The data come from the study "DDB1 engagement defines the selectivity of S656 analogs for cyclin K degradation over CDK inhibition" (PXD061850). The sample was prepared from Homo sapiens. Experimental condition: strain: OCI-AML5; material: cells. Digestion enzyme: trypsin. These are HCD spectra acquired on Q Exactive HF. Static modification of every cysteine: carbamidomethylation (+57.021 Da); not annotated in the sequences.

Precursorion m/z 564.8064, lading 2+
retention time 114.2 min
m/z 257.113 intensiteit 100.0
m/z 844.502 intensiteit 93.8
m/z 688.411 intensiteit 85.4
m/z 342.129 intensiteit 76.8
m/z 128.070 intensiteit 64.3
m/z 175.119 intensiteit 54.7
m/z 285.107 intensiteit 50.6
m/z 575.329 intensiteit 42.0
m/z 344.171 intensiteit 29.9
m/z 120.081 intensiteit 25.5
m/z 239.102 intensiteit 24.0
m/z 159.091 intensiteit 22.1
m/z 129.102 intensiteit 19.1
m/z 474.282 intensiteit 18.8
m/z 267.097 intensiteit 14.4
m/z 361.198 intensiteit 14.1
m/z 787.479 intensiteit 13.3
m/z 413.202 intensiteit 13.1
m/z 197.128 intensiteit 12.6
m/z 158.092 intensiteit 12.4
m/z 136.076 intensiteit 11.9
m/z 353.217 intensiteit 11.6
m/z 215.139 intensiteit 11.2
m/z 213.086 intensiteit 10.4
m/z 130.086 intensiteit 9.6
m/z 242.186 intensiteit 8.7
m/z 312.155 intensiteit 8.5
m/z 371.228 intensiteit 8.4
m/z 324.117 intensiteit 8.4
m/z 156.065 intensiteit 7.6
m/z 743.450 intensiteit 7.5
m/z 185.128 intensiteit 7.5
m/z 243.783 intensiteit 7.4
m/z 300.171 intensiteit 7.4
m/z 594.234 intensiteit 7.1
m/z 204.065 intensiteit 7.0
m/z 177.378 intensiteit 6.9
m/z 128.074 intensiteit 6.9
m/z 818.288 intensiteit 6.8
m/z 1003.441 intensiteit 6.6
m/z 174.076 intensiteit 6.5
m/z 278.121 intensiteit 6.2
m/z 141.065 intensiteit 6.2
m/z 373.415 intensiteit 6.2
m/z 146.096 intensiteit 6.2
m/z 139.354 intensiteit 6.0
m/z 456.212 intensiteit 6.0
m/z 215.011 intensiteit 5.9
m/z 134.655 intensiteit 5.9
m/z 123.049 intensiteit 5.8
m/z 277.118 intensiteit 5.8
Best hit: [Delta:H(2)C(2)]-EEGVLTLWR 0.90
Mods: an acetaldehyde adduct on the N-terminus
Calculated mass: 1127.5975 Da
Precursor mass error: +0.7 ppm
Protein match: Mitochondrial 2-oxoglutarate/malate carrier protein (SLC25A11, Q02978)
Observed mass: 1127.598 Da
Order not fixed by the main ion series: none
Ion assignments: 175.119 y1 | 361.198 y2 | 474.282 y3 | 575.329 y4 | 688.411 y5 | 787.479 y6 | 844.502 y7 | 156.065 b1 | 285.107 b2 | 342.129 b3 | 158.092 y1-17 | 344.171 y2-17 | 267.097 b2-18 | 324.117 b3-18 | 128.070 a1 | 257.113 a2 | 197.128 internal LT-18 | 215.139 internal LT | 300.171 internal LW | 371.228 internal GVLT | 159.091 imm. W